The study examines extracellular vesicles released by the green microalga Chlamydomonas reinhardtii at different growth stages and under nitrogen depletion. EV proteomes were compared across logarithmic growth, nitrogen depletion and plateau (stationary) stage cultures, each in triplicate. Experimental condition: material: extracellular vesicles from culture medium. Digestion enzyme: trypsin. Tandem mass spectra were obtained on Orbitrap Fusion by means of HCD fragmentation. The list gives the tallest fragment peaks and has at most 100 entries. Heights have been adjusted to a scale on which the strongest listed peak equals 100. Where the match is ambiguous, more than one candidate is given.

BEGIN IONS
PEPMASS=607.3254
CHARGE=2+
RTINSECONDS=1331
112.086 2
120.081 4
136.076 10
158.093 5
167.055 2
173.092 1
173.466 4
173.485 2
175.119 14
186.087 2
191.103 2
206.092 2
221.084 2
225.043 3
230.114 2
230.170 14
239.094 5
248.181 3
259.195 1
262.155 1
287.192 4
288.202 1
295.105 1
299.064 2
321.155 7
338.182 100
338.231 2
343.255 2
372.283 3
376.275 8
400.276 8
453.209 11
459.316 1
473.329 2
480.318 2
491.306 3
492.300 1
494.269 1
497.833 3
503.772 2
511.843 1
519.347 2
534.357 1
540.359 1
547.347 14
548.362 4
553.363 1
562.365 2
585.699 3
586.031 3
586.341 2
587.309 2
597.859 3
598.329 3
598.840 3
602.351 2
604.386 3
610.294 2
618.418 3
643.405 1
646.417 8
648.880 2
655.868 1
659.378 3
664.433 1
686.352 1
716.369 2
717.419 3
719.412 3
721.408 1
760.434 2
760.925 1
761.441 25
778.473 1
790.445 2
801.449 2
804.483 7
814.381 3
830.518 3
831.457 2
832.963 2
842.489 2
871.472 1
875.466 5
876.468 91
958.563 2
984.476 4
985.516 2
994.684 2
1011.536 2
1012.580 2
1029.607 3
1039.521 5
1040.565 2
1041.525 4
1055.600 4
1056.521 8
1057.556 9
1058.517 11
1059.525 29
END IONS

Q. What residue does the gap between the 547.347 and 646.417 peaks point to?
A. Between the peaks lies a gap of 99.070, matching valine (V), for which the residue mass is 99.068.

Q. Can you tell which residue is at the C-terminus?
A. Arginine [R].

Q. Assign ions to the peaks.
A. y1 +R (175.119); y2 +Y (338.182); y3 +D (453.209); y6 +FVD (814.381); b1 +[TMT6plex]-G (287.192); b2 +L (400.276); b3 +F (547.347); b4 +V (646.417); b5 +D (761.441); b6 +D (876.468); y1-NH3 (158.093); y2-NH3 (321.155); a1 (259.195); a2 (372.283); a3 (519.347); a4 (618.418); imm. R-NH3 (112.086); imm. F (120.081); imm. Y (136.076); intact tag (230.170)

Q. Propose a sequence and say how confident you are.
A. [TMT6plex]-GLFVDDYR [99%]

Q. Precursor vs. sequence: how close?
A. Against the calculated m/z of 607.3244, the error is +1.7 ppm.